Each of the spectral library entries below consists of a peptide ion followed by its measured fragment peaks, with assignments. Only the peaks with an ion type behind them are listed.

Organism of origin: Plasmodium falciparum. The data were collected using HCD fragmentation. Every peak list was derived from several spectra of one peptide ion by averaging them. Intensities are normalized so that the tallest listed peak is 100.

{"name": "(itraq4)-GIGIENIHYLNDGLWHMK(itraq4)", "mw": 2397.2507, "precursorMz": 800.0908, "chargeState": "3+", "mz": [110.071,136.076,145.108,291.215,422.255,457.327,485.321,489.779,559.315,614.363,728.407,745.392,770.896,779.392,841.489,915.505], "I": [23,38,16,100,79,18,24,23,70,44,86,22,13,26,91,27], "label": ["imm(H)","imm(Y)","whole tag","y1","y2","a4","b4","b8(2+)","y3","b5","b6","y4","b13(2+)","y11(2+)","b7","y6"]}
Chance of being right: 99%